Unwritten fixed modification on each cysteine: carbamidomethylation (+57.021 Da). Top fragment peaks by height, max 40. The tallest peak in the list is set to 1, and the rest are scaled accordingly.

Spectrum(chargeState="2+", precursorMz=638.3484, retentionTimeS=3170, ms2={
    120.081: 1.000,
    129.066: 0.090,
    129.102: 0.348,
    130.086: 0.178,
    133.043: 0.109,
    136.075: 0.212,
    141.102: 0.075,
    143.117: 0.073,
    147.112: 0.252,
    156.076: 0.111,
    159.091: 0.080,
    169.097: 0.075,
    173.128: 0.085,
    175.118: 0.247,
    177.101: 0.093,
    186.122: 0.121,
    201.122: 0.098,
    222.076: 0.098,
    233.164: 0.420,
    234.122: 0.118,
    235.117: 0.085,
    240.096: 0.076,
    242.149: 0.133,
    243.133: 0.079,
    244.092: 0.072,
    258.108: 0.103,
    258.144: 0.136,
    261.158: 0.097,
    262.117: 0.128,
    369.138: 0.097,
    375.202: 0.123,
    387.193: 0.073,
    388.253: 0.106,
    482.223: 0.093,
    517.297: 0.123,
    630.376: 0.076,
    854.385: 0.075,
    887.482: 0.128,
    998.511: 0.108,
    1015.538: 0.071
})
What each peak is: y1 +K = 147.112; y3 +LQ = 388.253; y4 +E = 517.297; y5 +L = 630.376; y7 +EQ = 887.482; y8 +Q = 1015.538; b2 +FL = 261.158; y1-H2O = 129.102; y1-NH3 = 130.086; y2-NH3 = 258.144; y8-NH3 = 998.511; a2 = 233.164; internal QE-H2O = 240.096; internal LQ = 242.149; internal LE = 243.133; internal QE = 258.108; F immonium = 120.081
Best candidate: FLQEQLELQK
Certainty: 0.99
Modifications: none; Chemical formula: C58H94N14O18; Calculated mass: 1274.6871 Da; Precursor mass error: -3.8 ppm; Matched intensity: 59%

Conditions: Species sampled: Mus musculus. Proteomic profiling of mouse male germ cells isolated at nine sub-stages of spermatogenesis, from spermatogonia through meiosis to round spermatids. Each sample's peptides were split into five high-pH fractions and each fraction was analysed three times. Recorded for this sample: material: male germ cells; fraction: fraction 2. The protease here was trypsin. Note that the data were acquired on Q Exactive HF with HCD fragmentation.